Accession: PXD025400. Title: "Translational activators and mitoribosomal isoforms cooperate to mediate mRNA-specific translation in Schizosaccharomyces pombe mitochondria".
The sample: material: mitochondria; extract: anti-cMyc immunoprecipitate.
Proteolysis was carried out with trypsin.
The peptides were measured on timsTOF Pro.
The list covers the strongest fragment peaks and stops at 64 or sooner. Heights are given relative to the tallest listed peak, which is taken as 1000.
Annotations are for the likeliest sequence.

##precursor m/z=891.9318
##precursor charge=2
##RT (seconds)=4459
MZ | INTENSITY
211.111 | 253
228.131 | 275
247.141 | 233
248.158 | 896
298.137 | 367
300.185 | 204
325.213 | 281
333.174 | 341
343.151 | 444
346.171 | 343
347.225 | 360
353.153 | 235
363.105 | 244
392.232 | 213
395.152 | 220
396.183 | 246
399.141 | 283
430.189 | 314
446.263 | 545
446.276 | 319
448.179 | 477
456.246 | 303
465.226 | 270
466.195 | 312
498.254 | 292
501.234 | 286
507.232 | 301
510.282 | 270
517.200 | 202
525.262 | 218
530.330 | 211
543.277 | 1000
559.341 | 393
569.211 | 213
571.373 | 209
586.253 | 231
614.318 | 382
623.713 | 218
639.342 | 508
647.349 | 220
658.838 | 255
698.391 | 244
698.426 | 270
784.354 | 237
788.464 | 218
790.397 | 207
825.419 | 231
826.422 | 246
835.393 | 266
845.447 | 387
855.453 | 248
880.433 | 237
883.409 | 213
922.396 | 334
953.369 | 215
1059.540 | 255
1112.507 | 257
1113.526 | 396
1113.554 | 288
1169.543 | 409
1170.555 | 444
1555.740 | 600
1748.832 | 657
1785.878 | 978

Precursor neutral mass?
1781.849 Da, i.e. (m/z − 1.00728) × 2.

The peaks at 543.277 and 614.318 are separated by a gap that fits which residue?
The gap equals 71.041 and corresponds to alanine (A), which has a residue mass of 71.037.

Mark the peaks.
248.158 (y2 +TK); 347.225 (y3 +V); 510.282 (y4 +Y); 639.342 (y5 +E); 825.419 (y6 +W); 1112.507 (y9 +GET); 1169.543 (y10 +G); 1555.740 (y14); 835.393 (y15^2 +N); 228.131 (b2 +LN); 456.246 (b4 +ID); 543.277 (b5 +S); 614.318 (b6 +A); 211.111 (b2-17); 525.262 (b5-18); 883.409 (prec-17^2); 826.422 (y6 M+1); 1170.555 (y10 M+1)

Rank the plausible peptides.
LNIDSAGGETWEYVTK
Reliability: confident

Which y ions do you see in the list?
y2, y3, y4, y5, y6, y9, y10, y14 and y15.